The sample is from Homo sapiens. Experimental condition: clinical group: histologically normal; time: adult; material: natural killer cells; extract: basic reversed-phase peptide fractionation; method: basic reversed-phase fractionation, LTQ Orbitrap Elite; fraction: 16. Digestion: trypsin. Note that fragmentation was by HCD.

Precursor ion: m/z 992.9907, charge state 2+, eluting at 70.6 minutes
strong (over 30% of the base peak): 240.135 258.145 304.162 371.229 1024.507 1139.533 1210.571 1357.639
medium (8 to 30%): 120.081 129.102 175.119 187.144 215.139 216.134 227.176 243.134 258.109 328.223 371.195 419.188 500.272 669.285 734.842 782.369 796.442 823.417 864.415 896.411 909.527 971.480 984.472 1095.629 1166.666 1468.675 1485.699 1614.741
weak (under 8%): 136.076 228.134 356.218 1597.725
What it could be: {"(carb)-TLLEQFADKNLSYDER": "secure"}
Mods: carbamylation on the N-terminus | Formula: C86H133N23O31 | Bond coverage: 13 of 15 | Protein: Ubiquitin carboxyl-terminal hydrolase 28 (USP28, Q96RU2) | Taxon: Homo sapiens | Precursor neutral mass: 1983.967 Da
Explained peaks: 120.081: imm. F, 136.076: imm. Y, 175.119: y1, 215.139: internal LE-CO, 227.176: internal LL, 228.134: internal NL, 240.135: b2-H2O, 243.134: internal LE, 258.109: internal EQ, 258.145: b2, 304.162: y2, 356.218: internal LLE, 371.195: internal LEQ, 371.229: b3, 419.188: y3, 500.272: b4, 669.285: y5, 734.842: y12-NH3++, 782.369: y6, 864.415: y14++, 896.411: y7, 984.472: prec-NH3++, 1024.507: y8, 1139.533: y9, 1210.571: y10, 1357.639: y11, 1468.675: y12-NH3, 1485.699: y12, 1597.725: y13-NH3, 1614.741: y13